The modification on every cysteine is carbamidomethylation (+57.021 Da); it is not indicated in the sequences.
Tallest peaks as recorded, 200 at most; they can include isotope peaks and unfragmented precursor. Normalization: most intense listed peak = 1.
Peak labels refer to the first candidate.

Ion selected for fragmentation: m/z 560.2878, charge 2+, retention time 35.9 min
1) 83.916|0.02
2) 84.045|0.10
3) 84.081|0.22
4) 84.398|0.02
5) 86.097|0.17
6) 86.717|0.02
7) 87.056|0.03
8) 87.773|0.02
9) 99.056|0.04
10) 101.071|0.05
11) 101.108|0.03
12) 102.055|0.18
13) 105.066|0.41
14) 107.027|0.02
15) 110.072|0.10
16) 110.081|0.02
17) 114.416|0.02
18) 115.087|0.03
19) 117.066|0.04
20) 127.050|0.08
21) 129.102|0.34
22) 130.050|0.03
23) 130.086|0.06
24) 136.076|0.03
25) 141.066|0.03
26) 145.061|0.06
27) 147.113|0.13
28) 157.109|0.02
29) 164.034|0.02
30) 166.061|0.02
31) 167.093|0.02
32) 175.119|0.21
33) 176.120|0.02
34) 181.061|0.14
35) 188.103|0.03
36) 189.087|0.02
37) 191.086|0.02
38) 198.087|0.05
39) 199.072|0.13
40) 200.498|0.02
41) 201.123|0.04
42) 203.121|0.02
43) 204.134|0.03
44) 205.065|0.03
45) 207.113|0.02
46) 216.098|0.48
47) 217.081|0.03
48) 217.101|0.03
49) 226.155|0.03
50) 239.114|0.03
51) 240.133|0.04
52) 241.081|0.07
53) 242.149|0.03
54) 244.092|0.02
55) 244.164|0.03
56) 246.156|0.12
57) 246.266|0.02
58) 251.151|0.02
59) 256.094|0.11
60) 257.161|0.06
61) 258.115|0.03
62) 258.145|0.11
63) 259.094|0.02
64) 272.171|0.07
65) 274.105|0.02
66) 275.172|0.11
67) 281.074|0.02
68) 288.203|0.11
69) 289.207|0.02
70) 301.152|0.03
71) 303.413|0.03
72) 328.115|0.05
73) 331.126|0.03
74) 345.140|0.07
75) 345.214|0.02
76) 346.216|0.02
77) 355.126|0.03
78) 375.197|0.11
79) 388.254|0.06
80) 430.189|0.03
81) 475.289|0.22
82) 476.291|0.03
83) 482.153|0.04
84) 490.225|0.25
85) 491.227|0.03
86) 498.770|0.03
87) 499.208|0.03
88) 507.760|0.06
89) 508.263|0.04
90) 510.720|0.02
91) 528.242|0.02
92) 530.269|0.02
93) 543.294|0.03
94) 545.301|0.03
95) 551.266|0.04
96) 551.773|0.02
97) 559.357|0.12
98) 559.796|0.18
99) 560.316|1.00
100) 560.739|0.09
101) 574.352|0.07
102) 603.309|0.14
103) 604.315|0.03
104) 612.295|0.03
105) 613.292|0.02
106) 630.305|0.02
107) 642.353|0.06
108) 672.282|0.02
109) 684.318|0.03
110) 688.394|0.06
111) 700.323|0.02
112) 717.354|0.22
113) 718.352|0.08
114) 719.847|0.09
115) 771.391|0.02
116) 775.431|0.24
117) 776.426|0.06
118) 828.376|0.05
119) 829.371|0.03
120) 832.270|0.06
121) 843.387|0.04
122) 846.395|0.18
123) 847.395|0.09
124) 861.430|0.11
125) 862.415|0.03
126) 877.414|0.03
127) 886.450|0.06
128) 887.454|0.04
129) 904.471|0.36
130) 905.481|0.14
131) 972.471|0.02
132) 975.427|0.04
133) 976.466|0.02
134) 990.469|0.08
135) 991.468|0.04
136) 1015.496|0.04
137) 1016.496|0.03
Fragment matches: y1 147.113, y2 275.172, y3 388.254, y4 475.289, y5 574.352, y6 688.394, y7 775.431, y8 904.471, b2 216.098, b3 345.140, y1-H2O 129.102, y1-NH3 130.086, y2-H2O 257.161, y2-NH3 258.145, y8-H2O 886.450, y9-NH3 1015.496, y9-H2O 2+ 507.760, b2-H2O 198.087, b2-NH3 199.072, b3-NH3 328.115, b8-NH3 828.376, a2 188.103, int SNV 301.152, int ESN 331.126, int ESNV 430.189, imm(E-H2O) 84.045, imm(K-NH3) 84.081, imm(L/I) 86.097, imm(N) 87.056, imm(Q) 101.071, imm(K) 101.108, imm(E) 102.055, b2 13C 217.101, y4 13C 476.291, y9-H2O 2+ 13C 508.263, y8-H2O 13C 887.454, y8 13C 905.481, y9-NH3 13C 1016.496
Best hit: SQESNVSIQK [99%]
Calculated monoisotopic mass: 1118.5568 Da
Explained intensity: 39%
Organism: Homo sapiens
Residues whose order the peaks leave open: S1-Q2

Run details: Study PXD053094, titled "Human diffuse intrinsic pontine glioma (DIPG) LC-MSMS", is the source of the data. The specimen is from Homo sapiens. Recorded for this sample: material: anti-Flag immunoprecipitate from whole-cell lysate; extract: Flag affinity pull-down, SDS-PAGE gel bands. The enzyme used for digestion was trypsin. Mass spectrometer Q Exactive HF, fragmentation HCD.